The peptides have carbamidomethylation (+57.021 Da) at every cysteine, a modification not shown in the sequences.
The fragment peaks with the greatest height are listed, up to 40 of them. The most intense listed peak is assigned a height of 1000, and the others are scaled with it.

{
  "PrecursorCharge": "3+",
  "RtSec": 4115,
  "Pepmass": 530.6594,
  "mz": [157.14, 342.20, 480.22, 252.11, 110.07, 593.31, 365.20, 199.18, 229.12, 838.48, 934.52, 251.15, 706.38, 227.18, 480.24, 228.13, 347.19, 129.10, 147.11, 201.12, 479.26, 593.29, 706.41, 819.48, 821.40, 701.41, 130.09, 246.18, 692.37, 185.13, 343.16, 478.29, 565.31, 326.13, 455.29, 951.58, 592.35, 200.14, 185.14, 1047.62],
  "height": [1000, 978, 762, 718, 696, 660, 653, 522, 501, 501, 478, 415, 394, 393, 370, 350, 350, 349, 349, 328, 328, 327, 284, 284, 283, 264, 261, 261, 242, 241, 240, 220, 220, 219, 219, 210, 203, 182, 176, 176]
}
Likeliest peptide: ALILDIIHNIDIVK
Chance of being right: 90%
Formula: C74H128N18O20
Calculated monoisotopic mass: 1588.9552 Da
Mass error: +0.7 ppm
Intensity explained: 40%
Source protein: Cytoplasmic dynein 2 heavy chain 1 (Dync2h1, Q45VK7)
Residues the ladder does not order: A1-L2, I3-I6, N9-I12
Peak labels: 110.07 Imm-H; 129.10 y1-H2O+; 130.09 y1-NH3+; 147.11 y1+; 185.13 b2+; 246.18 y2+; 342.20 y6-H2O++; 343.16 int(NID); 455.29 int(LILD); 479.26 int(DIIH); 480.22 int(HNID); 701.41 y6+; 838.48 y7+; 934.52 y8-NH3+; 951.58 y8+; 1047.62 y9-NH3+

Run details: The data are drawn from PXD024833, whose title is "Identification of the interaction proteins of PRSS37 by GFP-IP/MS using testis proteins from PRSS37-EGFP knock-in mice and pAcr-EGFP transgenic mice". Biological source: Mus musculus. Recorded for this sample: material: testis; genotype: PRSS37-EGFP knock-in heterozygous; extract: anti-GFP immunoprecipitation. Peptides were produced with trypsin as the protease. The spectra were recorded on TripleTOF 5600.